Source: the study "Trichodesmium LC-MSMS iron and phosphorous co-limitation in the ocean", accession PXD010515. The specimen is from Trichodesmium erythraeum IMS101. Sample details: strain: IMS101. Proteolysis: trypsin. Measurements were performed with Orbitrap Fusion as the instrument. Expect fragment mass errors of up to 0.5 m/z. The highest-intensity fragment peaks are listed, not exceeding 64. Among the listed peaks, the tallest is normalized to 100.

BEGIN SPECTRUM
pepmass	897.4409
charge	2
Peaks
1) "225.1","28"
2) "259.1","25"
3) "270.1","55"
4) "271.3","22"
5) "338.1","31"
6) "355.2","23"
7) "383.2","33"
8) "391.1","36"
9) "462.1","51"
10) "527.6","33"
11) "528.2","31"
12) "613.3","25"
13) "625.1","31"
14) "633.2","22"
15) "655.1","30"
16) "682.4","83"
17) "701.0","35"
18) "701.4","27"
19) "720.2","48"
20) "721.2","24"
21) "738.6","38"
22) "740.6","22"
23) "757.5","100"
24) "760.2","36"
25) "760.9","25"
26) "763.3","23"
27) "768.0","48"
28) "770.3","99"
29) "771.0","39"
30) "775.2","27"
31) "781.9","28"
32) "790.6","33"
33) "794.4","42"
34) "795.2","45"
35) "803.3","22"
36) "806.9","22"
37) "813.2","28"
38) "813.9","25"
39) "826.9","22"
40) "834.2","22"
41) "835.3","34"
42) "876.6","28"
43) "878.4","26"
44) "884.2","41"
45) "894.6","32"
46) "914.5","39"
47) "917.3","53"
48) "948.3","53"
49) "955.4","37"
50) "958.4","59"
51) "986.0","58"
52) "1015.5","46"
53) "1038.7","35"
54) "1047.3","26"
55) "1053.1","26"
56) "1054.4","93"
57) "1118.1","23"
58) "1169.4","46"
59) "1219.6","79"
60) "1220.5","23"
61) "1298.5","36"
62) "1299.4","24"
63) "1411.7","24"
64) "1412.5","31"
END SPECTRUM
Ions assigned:
y2	338.1
y5	655.1
y6	770.3
y7	917.3
y8	1054.4
y8++	527.6
y9	1169.4
y10	1298.5
y11	1411.7
y12++	763.3
b3	270.1
b4	383.2
a4	355.2
y10 isotope	1299.4
Call: IGVLIEDHFDSTEYR (very strong, 99%)
PTMs: none
Monoisotopic mass: 1792.8632 Da
Mass error: +2.3 ppm
Backbone bonds with an ion: 9 of 14
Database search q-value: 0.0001
Precursor neutral mass: 1792.867 Da